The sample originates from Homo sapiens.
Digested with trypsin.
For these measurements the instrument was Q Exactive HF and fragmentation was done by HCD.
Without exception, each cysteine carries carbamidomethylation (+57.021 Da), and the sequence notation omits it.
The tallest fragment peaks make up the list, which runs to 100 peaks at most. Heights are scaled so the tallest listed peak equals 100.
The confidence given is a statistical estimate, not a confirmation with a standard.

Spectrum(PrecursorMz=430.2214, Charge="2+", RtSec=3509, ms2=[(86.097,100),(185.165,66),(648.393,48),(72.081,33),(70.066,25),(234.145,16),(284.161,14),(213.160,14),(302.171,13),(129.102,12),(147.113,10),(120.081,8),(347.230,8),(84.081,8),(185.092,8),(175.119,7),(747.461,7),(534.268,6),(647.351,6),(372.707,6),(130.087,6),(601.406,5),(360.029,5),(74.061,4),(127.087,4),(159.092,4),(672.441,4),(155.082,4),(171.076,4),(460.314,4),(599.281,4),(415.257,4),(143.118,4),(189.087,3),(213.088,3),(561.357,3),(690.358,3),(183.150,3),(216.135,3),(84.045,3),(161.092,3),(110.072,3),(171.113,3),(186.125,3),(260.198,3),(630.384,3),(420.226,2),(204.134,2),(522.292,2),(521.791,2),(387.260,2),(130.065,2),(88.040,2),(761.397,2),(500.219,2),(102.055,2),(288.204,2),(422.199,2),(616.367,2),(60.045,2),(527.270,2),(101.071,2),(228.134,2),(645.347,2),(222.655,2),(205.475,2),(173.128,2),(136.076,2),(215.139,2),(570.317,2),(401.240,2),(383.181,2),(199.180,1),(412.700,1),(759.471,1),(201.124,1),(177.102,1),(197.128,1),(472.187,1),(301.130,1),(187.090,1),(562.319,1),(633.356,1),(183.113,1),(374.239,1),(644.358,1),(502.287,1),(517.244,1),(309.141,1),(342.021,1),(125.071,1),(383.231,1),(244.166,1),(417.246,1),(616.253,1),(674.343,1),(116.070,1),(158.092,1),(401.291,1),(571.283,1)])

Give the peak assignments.
147.11 y1 | 234.15 y2 | 420.23 y3 | 534.27 y4 | 647.35 y5 | 372.71 y6++ | 213.09 b2 | 129.10 y1-H2O | 130.09 y1-NH3 | 216.14 y2-H2O | 517.24 y4-NH3 | 422.20 b4-H2O | 88.04 a1 | 185.09 a2 | 60.05 imm S | 70.07 imm P | 84.08 imm K-NH3 | 86.10 imm L/I | 159.09 imm W

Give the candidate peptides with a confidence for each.
DPLNWSK, confident, 99%

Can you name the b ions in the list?
b2.